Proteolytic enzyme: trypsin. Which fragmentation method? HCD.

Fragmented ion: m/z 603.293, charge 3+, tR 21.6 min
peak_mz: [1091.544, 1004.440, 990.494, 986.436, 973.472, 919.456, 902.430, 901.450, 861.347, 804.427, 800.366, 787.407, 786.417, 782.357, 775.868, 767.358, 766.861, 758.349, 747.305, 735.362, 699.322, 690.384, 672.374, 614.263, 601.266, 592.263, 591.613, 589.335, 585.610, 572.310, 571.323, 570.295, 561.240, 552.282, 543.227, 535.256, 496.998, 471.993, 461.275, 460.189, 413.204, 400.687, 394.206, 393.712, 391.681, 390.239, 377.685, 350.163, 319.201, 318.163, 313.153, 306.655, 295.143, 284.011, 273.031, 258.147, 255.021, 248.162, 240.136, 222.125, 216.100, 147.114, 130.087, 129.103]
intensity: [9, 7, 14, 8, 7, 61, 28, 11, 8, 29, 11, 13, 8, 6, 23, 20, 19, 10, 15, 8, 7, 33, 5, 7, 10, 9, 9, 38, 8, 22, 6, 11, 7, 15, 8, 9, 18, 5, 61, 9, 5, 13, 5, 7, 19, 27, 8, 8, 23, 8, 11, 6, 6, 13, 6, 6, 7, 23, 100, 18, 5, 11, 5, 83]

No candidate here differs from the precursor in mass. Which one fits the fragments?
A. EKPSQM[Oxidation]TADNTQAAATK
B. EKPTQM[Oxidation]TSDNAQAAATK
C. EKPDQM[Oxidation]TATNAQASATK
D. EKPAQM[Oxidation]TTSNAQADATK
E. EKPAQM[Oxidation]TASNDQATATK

A, namely EKPSQM[Oxidation]TADNTQAAATK. b and y ions matched: 15 for A, 8 for B, 5 for C, 5 for D and 5 for E.

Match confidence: 0.99
Assignments: b2-H2O = 240.136 | y1-H2O = 129.103 | y5 = 461.275 | y9 = 919.456 | y6 = 589.335 | y7 = 690.384 | y8 = 804.427 | y9-NH3 = 902.430 | y4 = 390.239 | y3 = 319.201 | y2 = 248.162 | y15^2 = 775.868 | y6-NH3 = 572.310 | y15-NH3^2 = 767.358 | y15-H2O^2 = 766.861 | b5-H2O = 552.282 | y10 = 990.494 | y8-NH3 = 787.407 | b7-H2O^2 = 400.687 | b7-H2O = 800.366 | b5 = 570.295 | int. PSQ = 313.153 | y1 = 147.114 | y9-H2O = 901.450 | b11-H2O^2 = 601.266 | int. PSQM[Oxidation] = 460.189 | y11 = 1091.544 | b9-H2O = 986.436 | b6-H2O^2 = 350.163 | y8-H2O = 786.417 | b9 = 1004.440 | b6-H2O = 699.322 | y10-NH3 = 973.472 | y8-H2O^2 = 393.712 | int. PSQM[Oxidation]T = 561.240 | b2 = 258.147 | int. PSQ-H2O = 295.143 | y6-H2O = 571.323 | int. SQ = 216.100 | y8-NH3^2 = 394.206 | y1-NH3 = 130.087 | y7-H2O = 672.374